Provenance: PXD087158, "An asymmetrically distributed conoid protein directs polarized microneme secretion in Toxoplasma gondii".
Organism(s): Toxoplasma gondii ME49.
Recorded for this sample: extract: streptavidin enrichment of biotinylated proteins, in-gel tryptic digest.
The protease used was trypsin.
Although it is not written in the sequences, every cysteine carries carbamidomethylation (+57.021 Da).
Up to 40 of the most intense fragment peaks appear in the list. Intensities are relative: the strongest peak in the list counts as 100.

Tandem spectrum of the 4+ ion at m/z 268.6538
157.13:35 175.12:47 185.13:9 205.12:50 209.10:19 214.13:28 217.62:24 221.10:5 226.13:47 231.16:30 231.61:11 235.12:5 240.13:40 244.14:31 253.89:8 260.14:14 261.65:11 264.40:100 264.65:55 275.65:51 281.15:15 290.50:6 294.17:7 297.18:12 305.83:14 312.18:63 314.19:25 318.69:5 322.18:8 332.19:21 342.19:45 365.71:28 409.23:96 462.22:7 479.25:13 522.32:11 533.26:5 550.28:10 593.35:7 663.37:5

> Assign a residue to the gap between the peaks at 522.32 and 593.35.
The spacing comes out at 71.03. That corresponds to alanine (A), residue mass 71.04.

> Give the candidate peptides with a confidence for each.
1) RGQHALPHR | 99%

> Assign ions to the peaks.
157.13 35 int(AL-CO)
175.12 47 y1+
185.13 9 int(AL)
205.12 50 y3++
209.10 19 int(HA)
214.13 28 b2+
217.62 24 ?
221.10 5 ?
226.13 47 ?
231.16 30 ?
231.61 11 b4-NH3++
235.12 5 int(PH)
240.13 40 b4++
244.14 31 y6+++
253.89 8 ?
260.14 14 ?
261.65 11 ?
264.40 100 precursor-NH3++++
264.65 55 precursor-NH3++++ isotope
275.65 51 b5++
281.15 15 ?
290.50 6 ?
294.17 7 y2-H2O+
297.18 12 y5++
305.83 14 y8+++
312.18 63 y2+
314.19 25 a3+
318.69 5 ?
322.18 8 ?
332.19 21 b6++
342.19 45 b3+
365.71 28 y6++
409.23 96 y3+
462.22 7 b4-NH3+
479.25 13 b4+
522.32 11 y4+
533.26 5 b5-NH3+
550.28 10 b5+
593.35 7 y5+
663.37 5 b6+

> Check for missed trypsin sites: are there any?
1 missed, following R1.

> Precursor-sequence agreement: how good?
The m/z should be 268.6534 in theory, so the error is +1.4 ppm.

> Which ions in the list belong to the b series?
b2, b3, b4, b5 and b6.